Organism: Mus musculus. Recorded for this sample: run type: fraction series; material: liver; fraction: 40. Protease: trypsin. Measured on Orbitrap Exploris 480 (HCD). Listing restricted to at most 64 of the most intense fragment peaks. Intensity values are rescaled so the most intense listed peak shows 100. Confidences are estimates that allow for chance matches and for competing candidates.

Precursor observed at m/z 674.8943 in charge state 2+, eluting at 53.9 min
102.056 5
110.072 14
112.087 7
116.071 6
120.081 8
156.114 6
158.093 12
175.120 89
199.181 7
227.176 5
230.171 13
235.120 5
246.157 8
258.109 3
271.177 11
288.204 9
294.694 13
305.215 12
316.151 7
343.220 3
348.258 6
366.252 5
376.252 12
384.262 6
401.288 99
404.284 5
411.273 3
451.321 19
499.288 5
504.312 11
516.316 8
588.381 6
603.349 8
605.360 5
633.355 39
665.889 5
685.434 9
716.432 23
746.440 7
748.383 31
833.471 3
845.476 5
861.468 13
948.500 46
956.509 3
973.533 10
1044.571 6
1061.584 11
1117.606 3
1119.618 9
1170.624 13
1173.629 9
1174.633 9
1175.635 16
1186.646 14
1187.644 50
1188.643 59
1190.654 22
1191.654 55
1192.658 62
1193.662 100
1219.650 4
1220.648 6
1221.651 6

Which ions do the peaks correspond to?
175.120,y1 +R
288.204,y2 +L
401.288,y3 +L
516.316,y4 +D
603.349,y5 +S
716.432,y6 +L
845.476,y7 +E
973.533,y8 +Q
376.252,b1 +[+304.2071]-A
504.312,b2 +Q
633.355,b3 +E
746.440,b4 +L
833.471,b5 +S
948.500,b6 +D
1061.584,b7 +L
158.093,y1-NH3
271.177,y2-NH3
384.262,y3-NH3
499.288,y4-NH3
956.509,y8-NH3
348.258,a1
605.360,a3
665.889,p-H2O++
199.181,int. LL-CO
227.176,int. LL
258.109,int. QE
316.151,int. LSD
102.056,imm. E
112.087,imm. R-NH3
305.215,whole tag

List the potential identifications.
1. [+304.2071]-AQELSDLLR - 99%